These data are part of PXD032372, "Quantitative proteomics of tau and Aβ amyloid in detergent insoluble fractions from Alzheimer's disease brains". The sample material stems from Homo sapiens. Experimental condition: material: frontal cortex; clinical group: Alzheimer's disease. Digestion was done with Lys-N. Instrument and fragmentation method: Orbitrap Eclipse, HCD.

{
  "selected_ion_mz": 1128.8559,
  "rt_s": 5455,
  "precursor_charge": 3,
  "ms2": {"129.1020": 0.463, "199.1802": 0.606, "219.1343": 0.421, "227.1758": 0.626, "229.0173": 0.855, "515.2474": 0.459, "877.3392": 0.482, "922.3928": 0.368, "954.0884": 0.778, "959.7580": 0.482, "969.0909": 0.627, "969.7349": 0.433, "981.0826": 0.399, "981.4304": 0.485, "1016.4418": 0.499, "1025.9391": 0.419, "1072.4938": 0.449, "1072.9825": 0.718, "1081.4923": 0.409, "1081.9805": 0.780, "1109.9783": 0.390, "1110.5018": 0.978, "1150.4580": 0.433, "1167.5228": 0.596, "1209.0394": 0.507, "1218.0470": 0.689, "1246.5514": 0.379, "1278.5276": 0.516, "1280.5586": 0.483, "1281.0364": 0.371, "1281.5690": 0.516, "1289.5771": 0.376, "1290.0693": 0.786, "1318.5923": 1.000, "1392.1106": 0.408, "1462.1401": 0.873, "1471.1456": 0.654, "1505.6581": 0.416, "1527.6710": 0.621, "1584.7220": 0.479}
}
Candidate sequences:
#1 [Carbamidomethyl]-KEAESC[Carbamidomethyl]DC[Carbamidomethyl]LQGFQLTHSLGGGTGSGM[Oxidation]GTLLIS, unlikely
#2 [Carbamidomethyl]-KEAESC[Carbamidomethyl]DC[Carbamidomethyl]LQGFQLTHSLGGGTGSGM[Oxidation]GTLLLS, unlikely
#3 KE[Carbamidomethyl]AESC[Carbamidomethyl]DC[Carbamidomethyl]LQGFQLTHSLGGGTGSGM[Oxidation]GTLLIS, unlikely
#4 KEAE[Carbamidomethyl]SC[Carbamidomethyl]DC[Carbamidomethyl]LQGFQLTHSLGGGTGSGM[Oxidation]GTLLIS, unlikely
Precursor neutral mass: 3383.546 Da
Fragment ions for the first candidate: y2 = 219.1343 | b4 = 515.2474 | b7 = 877.3392 | b16 2+ = 981.4304 | b17-NH3 2+ = 1016.4418 | b18-H2O 2+ = 1072.4938 | b18-NH3 2+ = 1072.9825 | b18 2+ = 1081.4923 | b9 = 1150.4580 | b22-NH3 2+ = 1209.0394 | b10 = 1278.5276 | b24-H2O 2+ = 1280.5586 | b24 2+ = 1289.5771 | b24 2+ iso1 = 1290.0693 | b28-NH3 2+ = 1462.1401